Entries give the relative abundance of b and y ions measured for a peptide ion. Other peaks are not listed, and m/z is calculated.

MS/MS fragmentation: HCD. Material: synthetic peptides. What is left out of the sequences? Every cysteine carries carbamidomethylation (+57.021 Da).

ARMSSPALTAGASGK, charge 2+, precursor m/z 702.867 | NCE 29
m/z 1258.621 intensity 29 annotation b14
m/z 1201.599 intensity 47 annotation b13
m/z 1177.588 intensity 21 annotation y13
m/z 1114.567 intensity 65 annotation b12
m/z 1046.548 intensity 12 annotation y12
m/z 1043.530 intensity 38 annotation b11
m/z 986.509 intensity 44 annotation b10
m/z 959.516 intensity 18 annotation y11
m/z 915.472 intensity 41 annotation b9
m/z 872.484 intensity 38 annotation y10
m/z 814.424 intensity 62 annotation b8
m/z 704.394 intensity 15 annotation y8
m/z 701.340 intensity 32 annotation b7
m/z 601.303 intensity 3 annotation b13^2
m/z 591.310 intensity 50 annotation y7
m/z 557.787 intensity 6 annotation b12^2
m/z 533.250 intensity 24 annotation b5
m/z 522.269 intensity 35 annotation b11^2
m/z 493.758 intensity 6 annotation b10^2
m/z 490.262 intensity 53 annotation y6
m/z 458.239 intensity 26 annotation b9^2
m/z 446.218 intensity 9 annotation b4
m/z 419.225 intensity 59 annotation y5
m/z 362.203 intensity 21 annotation y4
m/z 351.174 intensity 6 annotation b7^2
m/z 291.166 intensity 100 annotation y3
m/z 228.146 intensity 12 annotation b2
m/z 204.134 intensity 65 annotation y2
m/z 147.113 intensity 32 annotation y1

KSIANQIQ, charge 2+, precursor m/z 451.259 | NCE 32
m/z 755.441 intensity 13 annotation b7
m/z 642.357 intensity 47 annotation b6
m/z 514.298 intensity 9 annotation b5
m/z 400.255 intensity 13 annotation b4
m/z 329.218 intensity 9 annotation b3
m/z 260.160 intensity 11 annotation y2
m/z 257.653 intensity 12 annotation b5^2
m/z 216.134 intensity 6 annotation b2
m/z 147.076 intensity 100 annotation y1

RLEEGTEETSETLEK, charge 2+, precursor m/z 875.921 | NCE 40
m/z 1362.602 intensity 21 annotation b12
m/z 1261.554 intensity 52 annotation b11
m/z 1132.512 intensity 32 annotation b10
m/z 1045.480 intensity 33 annotation b9
m/z 944.432 intensity 100 annotation b8
m/z 815.389 intensity 99 annotation b7
m/z 686.347 intensity 38 annotation b6
m/z 585.299 intensity 9 annotation b5
m/z 528.278 intensity 40 annotation b4
m/z 523.243 intensity 6 annotation b9^2
m/z 490.287 intensity 16 annotation y4
m/z 389.239 intensity 20 annotation y3
m/z 276.155 intensity 44 annotation y2
m/z 270.192 intensity 7 annotation b2
m/z 147.113 intensity 82 annotation y1

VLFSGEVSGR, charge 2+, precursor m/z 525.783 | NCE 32
m/z 951.489 intensity 9 annotation y9
m/z 838.405 intensity 100 annotation y8
m/z 691.337 intensity 58 annotation y7
m/z 604.305 intensity 31 annotation y6
m/z 547.283 intensity 5 annotation y5
m/z 419.706 intensity 3 annotation y8^2
m/z 418.241 intensity 10 annotation y4
m/z 360.228 intensity 2 annotation b3
m/z 319.172 intensity 5 annotation y3
m/z 232.140 intensity 1 annotation y2
m/z 213.160 intensity 34 annotation b2
m/z 175.119 intensity 2 annotation y1

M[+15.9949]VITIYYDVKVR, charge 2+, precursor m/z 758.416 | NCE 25
m/z 1368.789 intensity 2 annotation y11
m/z 1341.712 intensity 3 annotation b11
m/z 1269.720 intensity 52 annotation y10
m/z 1156.636 intensity 100 annotation y9
m/z 1055.588 intensity 40 annotation y8
m/z 1015.480 intensity 4 annotation b8
m/z 942.504 intensity 93 annotation y7
m/z 779.441 intensity 34 annotation y6
m/z 737.390 intensity 6 annotation b6
m/z 684.898 intensity 2 annotation y11^2
m/z 635.364 intensity 36 annotation y10^2
m/z 616.378 intensity 12 annotation y5
m/z 578.822 intensity 10 annotation y9^2
m/z 574.327 intensity 8 annotation b5
m/z 501.351 intensity 15 annotation y4
m/z 471.756 intensity 1 annotation y7^2
m/z 461.243 intensity 24 annotation b4
m/z 402.282 intensity 9 annotation y3
m/z 360.195 intensity 79 annotation b3
m/z 274.187 intensity 6 annotation y2
m/z 247.111 intensity 68 annotation b2
m/z 175.119 intensity 8 annotation y1

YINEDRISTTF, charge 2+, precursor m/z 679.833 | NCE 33
m/z 1195.595 intensity 7 annotation y10
m/z 1193.580 intensity 3 annotation b10
m/z 1092.532 intensity 9 annotation b9
m/z 1082.511 intensity 100 annotation y9
m/z 991.484 intensity 7 annotation b8
m/z 968.468 intensity 18 annotation y8
m/z 904.452 intensity 4 annotation b7
m/z 839.426 intensity 18 annotation y7
m/z 791.368 intensity 8 annotation b6
m/z 724.399 intensity 9 annotation y6
m/z 520.240 intensity 1 annotation b4
m/z 391.198 intensity 4 annotation b3
m/z 277.155 intensity 16 annotation b2
m/z 267.134 intensity 19 annotation y2
m/z 166.086 intensity 22 annotation y1

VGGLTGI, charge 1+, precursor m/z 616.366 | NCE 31
m/z 517.298 intensity 5 annotation y6
m/z 485.272 intensity 16 annotation b6
m/z 460.277 intensity 3 annotation y5
m/z 428.250 intensity 24 annotation b5
m/z 403.255 intensity 4 annotation y4
m/z 327.203 intensity 30 annotation b4
m/z 290.171 intensity 73 annotation y3
m/z 214.119 intensity 100 annotation b3
m/z 189.123 intensity 18 annotation y2
m/z 157.097 intensity 11 annotation b2
m/z 132.102 intensity 17 annotation y1

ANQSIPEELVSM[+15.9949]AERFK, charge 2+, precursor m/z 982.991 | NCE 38
m/z 1451.720 intensity 95 annotation y12
m/z 1225.625 intensity 14 annotation y10
m/z 1096.582 intensity 14 annotation y9
m/z 983.498 intensity 38 annotation y8
m/z 884.429 intensity 38 annotation y7
m/z 726.364 intensity 24 annotation y12^2
m/z 650.362 intensity 24 annotation y5
m/z 579.325 intensity 14 annotation y4
m/z 514.262 intensity 5 annotation b5
m/z 450.282 intensity 48 annotation y3
m/z 401.178 intensity 100 annotation b4
m/z 314.146 intensity 67 annotation b3
m/z 186.087 intensity 71 annotation b2
m/z 147.113 intensity 14 annotation y1

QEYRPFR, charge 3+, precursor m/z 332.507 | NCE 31
m/z 434.227 intensity 27 annotation y6^2
m/z 419.240 intensity 100 annotation y3
m/z 411.201 intensity 4 annotation b6^2
m/z 369.706 intensity 98 annotation y5^2
m/z 322.187 intensity 20 annotation y2
m/z 288.174 intensity 48 annotation y4^2
m/z 210.124 intensity 11 annotation y3^2
m/z 175.119 intensity 77 annotation y1

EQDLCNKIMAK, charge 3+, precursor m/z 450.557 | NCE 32
m/z 864.443 intensity 43 annotation y7
m/z 704.412 intensity 29 annotation y6
m/z 590.369 intensity 9 annotation y5
m/z 546.781 intensity 45 annotation y9^2
m/z 501.240 intensity 6 annotation b8^2
m/z 489.267 intensity 37 annotation y8^2
m/z 462.274 intensity 27 annotation y4
m/z 432.725 intensity 100 annotation y7^2
m/z 352.710 intensity 21 annotation y6^2
m/z 349.190 intensity 59 annotation y3
m/z 218.150 intensity 53 annotation y2
m/z 147.113 intensity 66 annotation y1

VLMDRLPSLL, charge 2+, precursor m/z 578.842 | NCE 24
m/z 1057.607 intensity 9 annotation y9
m/z 1025.581 intensity 16 annotation b9
m/z 944.523 intensity 100 annotation y8
m/z 912.497 intensity 28 annotation b8
m/z 813.483 intensity 19 annotation y7
m/z 728.412 intensity 25 annotation b6
m/z 698.456 intensity 3 annotation y6
m/z 615.328 intensity 3 annotation b5
m/z 542.355 intensity 3 annotation y5
m/z 529.307 intensity 10 annotation y9^2
m/z 513.294 intensity 16 annotation b9^2
m/z 472.765 intensity 9 annotation y8^2
m/z 456.752 intensity 6 annotation b8^2
m/z 429.271 intensity 22 annotation y4
m/z 413.236 intensity 2 annotation b7^2
m/z 344.200 intensity 3 annotation b3
m/z 245.186 intensity 16 annotation y2
m/z 213.160 intensity 41 annotation b2
m/z 132.102 intensity 9 annotation y1

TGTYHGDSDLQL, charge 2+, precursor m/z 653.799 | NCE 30
m/z 1175.496 intensity 10 annotation b11
m/z 1047.438 intensity 52 annotation b10
m/z 934.354 intensity 100 annotation b9
m/z 819.327 intensity 4 annotation b8
m/z 732.295 intensity 5 annotation b7
m/z 617.268 intensity 3 annotation b6
m/z 588.252 intensity 6 annotation b11^2
m/z 560.246 intensity 10 annotation b5
m/z 524.223 intensity 11 annotation b10^2
m/z 467.680 intensity 28 annotation b9^2
m/z 373.245 intensity 1 annotation y3
m/z 260.160 intensity 13 annotation y2
m/z 260.124 intensity 2 annotation b3
m/z 159.076 intensity 4 annotation b2
m/z 132.102 intensity 12 annotation y1

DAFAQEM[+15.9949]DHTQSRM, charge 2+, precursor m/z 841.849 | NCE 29
m/z 1349.557 intensity 10 annotation y11
m/z 1290.505 intensity 7 annotation b11
m/z 1278.520 intensity 24 annotation y10
m/z 1162.447 intensity 10 annotation b10
m/z 1150.462 intensity 38 annotation y9
m/z 1061.399 intensity 14 annotation b9
m/z 1021.419 intensity 31 annotation y8
m/z 924.340 intensity 7 annotation b8
m/z 874.384 intensity 41 annotation y7
m/z 767.323 intensity 28 annotation b13^2
m/z 759.357 intensity 48 annotation y6
m/z 748.816 intensity 79 annotation y12^2
m/z 675.282 intensity 93 annotation y11^2
m/z 662.278 intensity 14 annotation b6
m/z 639.764 intensity 31 annotation y10^2
m/z 622.298 intensity 62 annotation y5
m/z 575.734 intensity 10 annotation y9^2
m/z 533.235 intensity 14 annotation b5
m/z 521.250 intensity 41 annotation y4
m/z 511.213 intensity 3 annotation y8^2
m/z 405.177 intensity 45 annotation b4
m/z 393.191 intensity 38 annotation y3
m/z 334.140 intensity 100 annotation b3
m/z 306.159 intensity 14 annotation y2
m/z 187.071 intensity 17 annotation b2

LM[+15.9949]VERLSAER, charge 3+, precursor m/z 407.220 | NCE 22
m/z 553.785 intensity 56 annotation y9^2
m/z 480.267 intensity 100 annotation y8^2
m/z 462.231 intensity 2 annotation y4
m/z 430.733 intensity 12 annotation y7^2
m/z 423.231 intensity 1 annotation b7^2
m/z 379.715 intensity 2 annotation b6^2
m/z 375.199 intensity 2 annotation y3
m/z 366.212 intensity 3 annotation y6^2
m/z 323.173 intensity 1 annotation b5^2
m/z 261.127 intensity 8 annotation b2
m/z 175.119 intensity 1 annotation y1